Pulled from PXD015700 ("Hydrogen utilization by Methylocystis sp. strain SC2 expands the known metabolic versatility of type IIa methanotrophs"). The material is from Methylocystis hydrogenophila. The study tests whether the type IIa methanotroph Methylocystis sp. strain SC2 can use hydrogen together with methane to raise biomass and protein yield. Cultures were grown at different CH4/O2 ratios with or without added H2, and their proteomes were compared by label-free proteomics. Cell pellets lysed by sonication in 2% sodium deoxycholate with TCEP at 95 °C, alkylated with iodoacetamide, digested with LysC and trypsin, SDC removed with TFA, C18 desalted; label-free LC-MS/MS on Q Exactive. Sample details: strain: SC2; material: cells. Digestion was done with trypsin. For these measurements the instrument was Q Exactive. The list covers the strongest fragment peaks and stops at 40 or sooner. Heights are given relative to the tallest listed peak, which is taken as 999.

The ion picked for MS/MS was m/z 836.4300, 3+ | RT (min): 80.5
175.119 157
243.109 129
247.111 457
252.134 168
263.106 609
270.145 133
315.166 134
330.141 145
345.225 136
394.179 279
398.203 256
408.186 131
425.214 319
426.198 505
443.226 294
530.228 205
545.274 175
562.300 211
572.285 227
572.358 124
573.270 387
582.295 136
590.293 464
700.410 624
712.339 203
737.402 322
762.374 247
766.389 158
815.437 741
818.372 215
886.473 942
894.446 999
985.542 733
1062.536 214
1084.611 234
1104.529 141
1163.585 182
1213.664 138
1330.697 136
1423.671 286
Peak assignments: 894.45 -> b7; 886.47 -> y9; 815.44 -> y8; 985.54 -> y10; 700.41 -> y7; 1423.67 -> b12; 398.20 -> internal-QPAT; 1084.61 -> y11; 1062.54 -> b9; 530.23 -> internal-PATME; 712.34 -> b12++; 1163.59 -> b10; 252.13 -> internal-PAT-H2O; 766.39 -> b6; 175.12 -> y1; 1213.66 -> y12; 582.30 -> b10++; 345.23 -> y3; 270.15 -> internal-PAT; 572.36 -> y5
Match: VRFEYAQPATMEVVADGAQVAVR 99%
Modifications: none | Chemical formula: C110H175N31O34S | Share of listed intensity explained: 55%